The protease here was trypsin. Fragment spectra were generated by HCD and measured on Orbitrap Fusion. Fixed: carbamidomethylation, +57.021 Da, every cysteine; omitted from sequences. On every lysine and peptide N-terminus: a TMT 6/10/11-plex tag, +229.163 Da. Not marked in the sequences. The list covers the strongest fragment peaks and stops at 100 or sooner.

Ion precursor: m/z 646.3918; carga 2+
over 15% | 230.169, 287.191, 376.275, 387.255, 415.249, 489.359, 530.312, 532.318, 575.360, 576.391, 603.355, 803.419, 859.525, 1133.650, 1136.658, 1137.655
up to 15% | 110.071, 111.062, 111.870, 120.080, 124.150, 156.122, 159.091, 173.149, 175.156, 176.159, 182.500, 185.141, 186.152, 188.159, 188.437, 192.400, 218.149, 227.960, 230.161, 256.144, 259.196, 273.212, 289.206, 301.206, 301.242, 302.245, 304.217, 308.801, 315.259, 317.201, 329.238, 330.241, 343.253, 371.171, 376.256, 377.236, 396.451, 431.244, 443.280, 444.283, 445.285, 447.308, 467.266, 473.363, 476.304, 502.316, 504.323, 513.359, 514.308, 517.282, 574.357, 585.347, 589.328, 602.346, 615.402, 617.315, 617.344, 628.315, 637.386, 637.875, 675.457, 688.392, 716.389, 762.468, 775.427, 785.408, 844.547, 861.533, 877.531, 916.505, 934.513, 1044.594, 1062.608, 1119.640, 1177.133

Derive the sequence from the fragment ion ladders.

The precursor at m/z 646.3918, charge 2+, has a neutral mass of 1290.769 Da.

From a start of water plus a proton (19.018), the y ions read from the C-terminal end:
y1 376.275: +357.257 = K(+229.16)
y2 489.359: +113.084 = L/I
y4 762.468: +273.109 = a mass that would fit C(+57.02) + L/I, or S + W
y5 861.533: +99.065 = V
The gap from the last y ion to the whole peptide (MH+) is 430.24, which corresponds to a mass that would fit N + S, after taking off the terminal +229.16

The b-ion series, read from the N-terminus, with a start of 1.007 (one proton):
b1 317.201: +316.194 = S with the terminal +229.16
b2 431.244: +114.043 = N
b3 530.312: +99.068 = V
b4 617.344: +87.032 = S
b5 803.419: +186.075 = W
b6 916.505: +113.086 = L/I
Last b ion to MH+ minus water: 357.26 = K(+229.16)

The spectrum is assigned to SNVSWLK, calculated mass 1290.770 Da. The steps do not tell L from I, so the letters chosen there are not shown by the ladders.

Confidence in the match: 98%
Peak labels:
* 159.091 = imm(W)
* 230.169 = tag ion
* 289.206 = a1
* 317.201 = b1
* 376.275 = y1
* 431.244 = b2
* 489.359 = y2
* 502.316 = a3
* 530.312 = b3
* 617.344 = b4
* 637.386 = precursor-H2O²⁺
* 637.875 = precursor-NH3²⁺
* 762.468 = y4
* 775.427 = a5
* 785.408 = b5-H2O
* 803.419 = b5
* 861.533 = y5
* 916.505 = b6